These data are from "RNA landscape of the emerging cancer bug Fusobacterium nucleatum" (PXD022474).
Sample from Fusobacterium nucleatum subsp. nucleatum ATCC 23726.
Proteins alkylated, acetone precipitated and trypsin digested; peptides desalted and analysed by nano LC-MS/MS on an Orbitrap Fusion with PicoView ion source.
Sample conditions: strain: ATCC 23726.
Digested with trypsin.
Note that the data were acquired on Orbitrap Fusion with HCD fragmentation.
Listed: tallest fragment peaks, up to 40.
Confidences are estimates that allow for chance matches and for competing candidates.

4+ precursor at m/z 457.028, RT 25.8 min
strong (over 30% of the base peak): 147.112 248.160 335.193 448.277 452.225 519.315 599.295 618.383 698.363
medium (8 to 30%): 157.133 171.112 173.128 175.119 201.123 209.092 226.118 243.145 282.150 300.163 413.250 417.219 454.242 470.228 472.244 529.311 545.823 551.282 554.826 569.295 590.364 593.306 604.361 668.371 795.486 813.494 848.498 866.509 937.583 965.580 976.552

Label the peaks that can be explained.
147.112 (y1), 171.112 (internal GI), 173.128 (internal IS-CO), 201.123 (internal IS), 226.118 (b2-NH3), 243.145 (b2), 248.160 (y2), 300.163 (b3), 335.193 (y3), 413.250 (b4), 448.277 (y4), 519.315 (y5), 545.823 (b10-H2O 2+), 554.826 (b10 2+), 604.361 (b11 2+), 618.383 (y6)

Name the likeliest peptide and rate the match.
NKGIILREPSVVAISTK
Estimated probability: 0.99
Competing matches: none

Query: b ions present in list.
b2, b3, b4, b10 and b11.

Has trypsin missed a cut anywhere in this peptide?
2 missed: after K2 and R7.

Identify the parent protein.
Cell shape-determining protein MreB (ppx, D5RDX3), residues 37 to 53.